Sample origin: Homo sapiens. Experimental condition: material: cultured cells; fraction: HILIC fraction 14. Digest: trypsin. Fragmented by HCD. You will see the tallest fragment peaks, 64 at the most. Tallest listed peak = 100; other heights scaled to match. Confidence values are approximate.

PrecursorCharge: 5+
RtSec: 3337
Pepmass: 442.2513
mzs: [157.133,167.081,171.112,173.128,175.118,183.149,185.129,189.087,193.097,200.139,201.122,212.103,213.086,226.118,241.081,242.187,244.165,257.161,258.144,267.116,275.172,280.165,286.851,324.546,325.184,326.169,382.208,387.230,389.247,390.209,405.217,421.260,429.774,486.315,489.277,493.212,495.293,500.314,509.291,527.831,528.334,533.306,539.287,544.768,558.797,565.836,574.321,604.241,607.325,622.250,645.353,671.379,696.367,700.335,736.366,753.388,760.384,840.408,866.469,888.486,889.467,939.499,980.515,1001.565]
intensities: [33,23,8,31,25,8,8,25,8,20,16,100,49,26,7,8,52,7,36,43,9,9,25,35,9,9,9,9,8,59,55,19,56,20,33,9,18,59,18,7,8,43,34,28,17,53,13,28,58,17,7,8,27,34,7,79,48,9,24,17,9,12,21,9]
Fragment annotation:
389.247,y3
533.306,y5
696.367,y6
753.388,y7
866.469,y8
980.515,y9
539.287,y10++
387.230,b6++
500.314,b8++
565.836,b9++
671.379,b11++
736.366,y7-NH3
939.499,y17-NH3++
325.184,PNI internal
382.208,PNIG internal
Ranking:
* RRFKGQILMPNIGYGSNKK: very high, 99%
Modifications: none
Formula: C98H163N31O25S
Calculated mass: 2206.2157 Da
Cleavages seen: 9 of 18
Protein: Large ribosomal subunit protein eL32 (RPL32, P62910)
Neutral mass: 2206.220 Da
Order not fixed by the main ion series: R1-Q6, G15-S16, N17-K19